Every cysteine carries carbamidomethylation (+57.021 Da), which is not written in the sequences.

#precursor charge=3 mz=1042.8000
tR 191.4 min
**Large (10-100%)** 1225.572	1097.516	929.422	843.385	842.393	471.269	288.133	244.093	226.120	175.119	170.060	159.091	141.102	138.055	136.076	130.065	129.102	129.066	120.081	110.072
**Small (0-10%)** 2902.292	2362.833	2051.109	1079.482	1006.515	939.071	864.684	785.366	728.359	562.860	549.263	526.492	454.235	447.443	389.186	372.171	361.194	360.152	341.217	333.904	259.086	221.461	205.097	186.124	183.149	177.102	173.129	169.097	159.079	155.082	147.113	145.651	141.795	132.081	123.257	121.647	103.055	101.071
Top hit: GFTWTTGDQDTAFTNWAQPASGGPCPAQR isolated at M+1 (fairly high)
Modifications: only the fixed ones; Chemical formula: C136H193N39O45S; Theoretical neutral mass: 3124.3733 Da; Cleavages seen: 9 of 28; Source protein: Endosialin (CD248, Q9HCU0); Residues: 102-130; Species: Homo sapiens; Precursor neutral mass: 3125.378 Da (M+1 peak); Residues whose order the peaks leave open: G1-F2, T3-A17, P19-A20, P24-C25, P26-Q28
Fragment assignments:
101.071 immonium Q
120.081 immonium F
141.102 int. PA-CO
155.082 int. GP
159.091 immonium W
169.097 int. PA
175.119 y1
177.102 a2
205.097 b2
226.120 int. QP
244.093 int. DQ
288.133 b3-H2O
454.235 y4-NH3
471.269 y4
549.263 y11^2+
728.359 y6
785.366 y7
842.393 y8
929.422 y9
1097.516 y11
1225.572 y12

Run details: Sample species: Homo sapiens. Recorded for this sample: material: primary fibroblasts; treatment: interleukin 1-beta; extract: cytoplasmic fraction; method: Q Exactive, data-dependent, label-free. Digestion was done with trypsin. The fragmentation method was HCD.